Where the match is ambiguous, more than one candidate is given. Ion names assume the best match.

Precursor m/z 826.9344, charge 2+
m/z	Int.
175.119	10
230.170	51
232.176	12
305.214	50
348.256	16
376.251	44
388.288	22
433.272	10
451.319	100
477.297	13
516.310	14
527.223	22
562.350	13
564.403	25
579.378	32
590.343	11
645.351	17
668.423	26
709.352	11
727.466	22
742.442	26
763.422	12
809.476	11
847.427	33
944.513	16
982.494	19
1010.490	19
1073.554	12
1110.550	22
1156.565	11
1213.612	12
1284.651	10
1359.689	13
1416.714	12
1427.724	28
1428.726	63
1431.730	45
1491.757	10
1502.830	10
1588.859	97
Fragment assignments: tag ion 305.214; a1 348.256; b1 376.251; b2 433.272; y1 451.319; b3-CH4SO 516.310; y2-NH3 562.350; y2 579.378; b4-CH4SO 645.351; b4 709.352; y3 742.442; b5-CH4SO 847.427; y4 944.513; b6-CH4SO 1010.490; y5 1073.554; y7-CH4SO 1213.612
Hits:
* [TMTpro]-AGM[Oxidation]EW[Oxidation]YQK[TMTpro] (prob. 90%)
Modifications: a TMTpro tag on the N-terminus, oxidation on M3, oxidation on W5 and a TMTpro tag on K8
Molecular formula: C62[13C]14H115N13[15N]4O21S
Share of listed intensity explained: 42%
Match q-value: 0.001
Organism: Mus musculus
Precursor neutral mass: 1651.854 Da

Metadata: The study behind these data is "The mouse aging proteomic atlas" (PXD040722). The sample comes from Mus musculus. The sample: strain: C57BL/6J; genotype: wild type; mixed in run: ages 6, 15, 24 and 30 months. The proteins underwent trypsin digestion. Mass spectrometer: Orbitrap Fusion Lumos.